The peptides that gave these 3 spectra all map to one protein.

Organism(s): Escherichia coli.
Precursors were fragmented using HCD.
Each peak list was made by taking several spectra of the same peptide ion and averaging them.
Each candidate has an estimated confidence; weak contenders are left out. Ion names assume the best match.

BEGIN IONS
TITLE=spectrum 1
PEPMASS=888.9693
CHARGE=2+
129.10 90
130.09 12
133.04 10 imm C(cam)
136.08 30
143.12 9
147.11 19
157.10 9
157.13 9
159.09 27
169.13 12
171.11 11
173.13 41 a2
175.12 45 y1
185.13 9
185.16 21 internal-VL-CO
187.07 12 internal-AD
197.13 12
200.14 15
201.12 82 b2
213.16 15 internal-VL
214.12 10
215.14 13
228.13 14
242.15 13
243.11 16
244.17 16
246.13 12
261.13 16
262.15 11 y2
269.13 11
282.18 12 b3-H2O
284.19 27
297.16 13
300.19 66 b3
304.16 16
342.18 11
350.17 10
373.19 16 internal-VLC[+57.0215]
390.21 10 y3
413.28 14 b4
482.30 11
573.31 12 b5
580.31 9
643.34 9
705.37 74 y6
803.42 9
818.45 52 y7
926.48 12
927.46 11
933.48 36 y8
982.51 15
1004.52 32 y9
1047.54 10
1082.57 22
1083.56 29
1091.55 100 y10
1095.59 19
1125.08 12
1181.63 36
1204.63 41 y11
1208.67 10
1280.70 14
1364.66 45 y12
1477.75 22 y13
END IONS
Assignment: TVVLC[+57.0215]ISADLPFAQSR
Certainty: 99%

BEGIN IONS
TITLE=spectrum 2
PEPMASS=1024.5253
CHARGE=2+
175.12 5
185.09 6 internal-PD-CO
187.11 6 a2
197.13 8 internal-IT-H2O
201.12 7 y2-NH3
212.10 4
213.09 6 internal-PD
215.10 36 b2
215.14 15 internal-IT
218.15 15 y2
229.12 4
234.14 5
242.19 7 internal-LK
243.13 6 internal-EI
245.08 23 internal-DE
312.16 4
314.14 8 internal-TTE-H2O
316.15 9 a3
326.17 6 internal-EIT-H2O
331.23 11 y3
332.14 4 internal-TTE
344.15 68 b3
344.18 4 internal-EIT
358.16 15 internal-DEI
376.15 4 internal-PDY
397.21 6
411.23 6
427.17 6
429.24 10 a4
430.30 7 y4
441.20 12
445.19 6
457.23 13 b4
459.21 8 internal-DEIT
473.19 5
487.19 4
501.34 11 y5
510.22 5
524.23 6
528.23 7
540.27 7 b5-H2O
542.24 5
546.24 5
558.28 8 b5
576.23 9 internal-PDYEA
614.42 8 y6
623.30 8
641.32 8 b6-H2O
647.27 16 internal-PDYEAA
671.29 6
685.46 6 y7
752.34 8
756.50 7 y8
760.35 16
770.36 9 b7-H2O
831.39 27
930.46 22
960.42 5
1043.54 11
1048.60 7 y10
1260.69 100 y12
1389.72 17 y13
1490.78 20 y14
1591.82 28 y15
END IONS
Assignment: VDEITTEPDYEAALAVLKA
Certainty: 99%

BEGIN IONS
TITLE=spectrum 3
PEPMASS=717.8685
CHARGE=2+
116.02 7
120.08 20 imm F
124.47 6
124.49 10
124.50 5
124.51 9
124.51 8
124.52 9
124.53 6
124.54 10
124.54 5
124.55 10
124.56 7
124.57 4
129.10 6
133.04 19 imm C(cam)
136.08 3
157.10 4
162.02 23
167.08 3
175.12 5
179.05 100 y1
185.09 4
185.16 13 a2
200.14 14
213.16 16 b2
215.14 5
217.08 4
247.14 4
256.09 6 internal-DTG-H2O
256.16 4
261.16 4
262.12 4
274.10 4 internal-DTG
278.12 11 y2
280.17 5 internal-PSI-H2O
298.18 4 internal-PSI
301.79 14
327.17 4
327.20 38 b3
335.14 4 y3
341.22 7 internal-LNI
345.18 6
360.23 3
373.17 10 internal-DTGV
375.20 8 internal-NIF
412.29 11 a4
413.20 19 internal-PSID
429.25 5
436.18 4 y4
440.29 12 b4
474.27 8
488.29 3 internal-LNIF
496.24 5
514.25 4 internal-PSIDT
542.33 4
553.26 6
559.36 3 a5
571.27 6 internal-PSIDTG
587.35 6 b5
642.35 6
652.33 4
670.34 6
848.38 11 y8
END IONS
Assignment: VLNIFPSIDTGVC[+57.0215]
Certainty: 99%

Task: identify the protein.
Thiol peroxidase (tpx, P0A862).

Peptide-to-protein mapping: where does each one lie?
VLNIFPSIDTGVC (49-61), TVVLCISADLPFAQSR (78-93), VDEITTEPDYEAALAVLKA (150-168).

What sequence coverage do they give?
Residue count: 48 covered of 168 total (29%).